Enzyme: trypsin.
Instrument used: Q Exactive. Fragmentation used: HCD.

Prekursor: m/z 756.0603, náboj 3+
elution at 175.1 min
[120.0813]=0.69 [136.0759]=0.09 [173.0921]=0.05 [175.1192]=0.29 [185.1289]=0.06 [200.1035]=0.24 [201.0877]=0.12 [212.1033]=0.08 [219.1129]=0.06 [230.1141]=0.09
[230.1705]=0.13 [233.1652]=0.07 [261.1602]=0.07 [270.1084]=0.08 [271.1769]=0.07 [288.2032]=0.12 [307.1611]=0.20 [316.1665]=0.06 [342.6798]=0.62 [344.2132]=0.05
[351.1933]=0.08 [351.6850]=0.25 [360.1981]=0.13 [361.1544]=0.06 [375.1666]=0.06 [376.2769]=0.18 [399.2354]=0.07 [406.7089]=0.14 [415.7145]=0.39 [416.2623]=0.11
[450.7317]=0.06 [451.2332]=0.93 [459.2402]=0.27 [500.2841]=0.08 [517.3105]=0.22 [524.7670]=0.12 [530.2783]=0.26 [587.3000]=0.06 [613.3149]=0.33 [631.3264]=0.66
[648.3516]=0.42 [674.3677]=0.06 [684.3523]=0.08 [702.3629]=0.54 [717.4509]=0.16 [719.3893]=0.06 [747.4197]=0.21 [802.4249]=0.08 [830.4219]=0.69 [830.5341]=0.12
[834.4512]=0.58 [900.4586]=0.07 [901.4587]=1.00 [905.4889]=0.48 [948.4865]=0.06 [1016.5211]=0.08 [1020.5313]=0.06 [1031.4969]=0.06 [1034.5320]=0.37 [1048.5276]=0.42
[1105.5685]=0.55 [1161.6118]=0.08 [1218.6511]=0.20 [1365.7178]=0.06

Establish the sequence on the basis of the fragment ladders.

Precursor neutral mass is 2265.159 Da (m/z 756.0603, charge state 3+).

Start at 19.018 (water plus a proton) and follow the y series from the C-terminus:
y1 175.1192: +156.1014 = R
y2 288.2032: +113.0840 = L/I
y3 416.2623: +128.0591 = Q
y4 517.3105: +101.0482 = T
y5 648.3516: +131.0411 = M
y6 747.4197: +99.0681 = V
y7 834.4512: +87.0315 = S
y8 905.4889: +71.0377 = A
y9 1034.5320: +129.0431 = E
y10 1105.5685: +71.0365 = A
y11 1218.6511: +113.0826 = L/I
y12 1365.7178: +147.0667 = F
From the last y ion up to MH+: 900.45 = a stretch of undetermined residues

b series read N-terminus first; origin at a proton (1.007):
b1 344.2132: +343.2059 = N with the terminal +229.16
b2 459.2402: +115.0270 = D
b3 530.2783: +71.0381 = A
b4 631.3264: +101.0481 = T
b5 702.3629: +71.0365 = A
b6 830.4219: +128.0590 = Q
b7 901.4587: +71.0368 = A
b8 1048.5276: +147.0689 = F
b9 1161.6118: +113.0842 = L/I

With a calculated mass of 2265.163 Da, [TMT6plex]-NDATAQAFLAEASVMTQLR is the matched peptide. Caveat: nothing in these steps tells L from I.

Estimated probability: 99%
Annotated peaks:
120.0813  imm(F)
173.0921  int(AT)
175.1192  y1
185.1289  int(LA)
200.1035  int(AQ)
201.0877  int(AE)
212.1033  int(TQ-H2O)
219.1129  int(AF)
230.1141  int(TQ)
230.1705  whole tag
233.1652  int(FL-CO)
261.1602  int(FL)
271.1769  y2-NH3
288.2032  y2
316.1665  y5-NH3++
344.2132  b1
361.1544  int(MTQ)
399.2354  y3-NH3
416.2623  y3
459.2402  b2
500.2841  y4-NH3
517.3105  y4
530.2783  b3
613.3149  b4-H2O
631.3264  b4
648.3516  y5
674.3677  a5
684.3523  b5-H2O
702.3629  b5
747.4197  y6
802.4249  a6
830.4219  b6
834.4512  y7
901.4587  b7
905.4889  y8
1016.5211  y9-H2O
1020.5313  a8
1031.4969  b8-NH3
1034.5320  y9
1048.5276  b8
1105.5685  y10
1161.6118  b9
1218.6511  y11
1365.7178  y12